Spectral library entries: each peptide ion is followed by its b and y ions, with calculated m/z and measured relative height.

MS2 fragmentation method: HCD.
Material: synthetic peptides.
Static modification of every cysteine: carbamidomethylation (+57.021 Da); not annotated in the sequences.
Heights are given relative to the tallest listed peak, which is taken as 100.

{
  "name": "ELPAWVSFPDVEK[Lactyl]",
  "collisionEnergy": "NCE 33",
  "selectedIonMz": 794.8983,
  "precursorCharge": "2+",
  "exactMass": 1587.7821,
  "peakList": [[243.134,23,"b2"],[348.177,18,"y2"],[447.245,13,"y3"],[659.325,87,"y5"],[673.835,15,"y11++"],[806.393,31,"y6"],[893.425,100,"y7"],[992.494,54,"y8"],[1178.573,62,"y9"],[1249.610,17,"y10"]]
}

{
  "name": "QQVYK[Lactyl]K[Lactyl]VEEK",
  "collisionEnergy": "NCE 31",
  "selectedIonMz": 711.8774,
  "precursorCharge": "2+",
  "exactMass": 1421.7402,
  "peakList": [[147.113,70,"y1"],[257.124,59,"b2"],[276.155,46,"y2"],[356.193,9,"b3"],[360.190,1,"b5++"],[405.198,70,"y3"],[452.753,1,"y6++"],[460.248,1,"b6++"],[504.266,41,"y4"],[519.256,5,"b4"],[534.285,13,"y7++"],[704.383,100,"y5"],[719.372,11,"b5"],[904.499,55,"y6"],[919.488,4,"b6"],[1067.562,74,"y7"],[1166.630,55,"y8"],[1276.642,8,"b9"]]
}

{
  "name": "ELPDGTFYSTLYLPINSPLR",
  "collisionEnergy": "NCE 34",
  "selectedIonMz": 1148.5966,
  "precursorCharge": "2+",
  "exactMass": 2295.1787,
  "peakList": [[175.119,20,"y1"],[243.134,5,"b2"],[385.256,9,"y3"],[472.288,8,"y4"],[586.331,6,"y5"],[613.283,3,"b6"],[796.468,100,"y7"],[909.552,38,"y8"],[923.415,3,"b8"],[1027.533,4,"y18++"],[1072.615,58,"y9"],[1185.699,24,"y10"],[1286.747,27,"y11"],[1373.779,57,"y12"],[1536.842,33,"y13"],[1683.911,21,"y14"],[1784.958,3,"y15"],[1841.980,4,"y16"]]
}

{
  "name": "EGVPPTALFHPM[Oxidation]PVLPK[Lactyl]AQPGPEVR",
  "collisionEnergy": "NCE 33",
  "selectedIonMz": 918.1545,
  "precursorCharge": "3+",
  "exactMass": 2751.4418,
  "peakList": [[175.119,100,"y1"],[187.071,24,"b2"],[274.187,18,"y2"],[575.814,14,"y10++"],[654.357,37,"y6"],[765.414,11,"b8"],[782.416,17,"y7"],[852.461,15,"y15++"],[853.453,18,"y8"],[1086.585,14,"y19++"],[1150.621,85,"y10"],[1185.636,16,"y21++"],[1234.162,19,"y22++"],[1283.696,14,"y23++"],[1293.630,39,"b12"],[1390.682,13,"b13"],[1459.827,24,"y13"]]
}

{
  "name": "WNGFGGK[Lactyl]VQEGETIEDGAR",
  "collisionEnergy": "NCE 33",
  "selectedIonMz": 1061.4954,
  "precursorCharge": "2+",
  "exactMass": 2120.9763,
  "peakList": [[175.119,30,"y1"],[301.130,18,"b2"],[303.178,100,"y3"],[358.151,26,"b3"],[418.204,23,"y4"],[547.247,26,"y5"],[619.262,6,"b6"],[660.331,17,"y6"],[761.379,29,"y7"],[819.378,8,"b7"],[890.421,10,"y8"],[947.443,75,"y9"],[1076.485,51,"y10"],[1204.544,99,"y11"],[1303.612,94,"y12"],[1503.729,12,"y13"],[1560.750,25,"y14"],[1617.771,46,"y15"],[1764.840,7,"y16"],[1821.861,11,"y17"],[1935.904,5,"y18"]]
}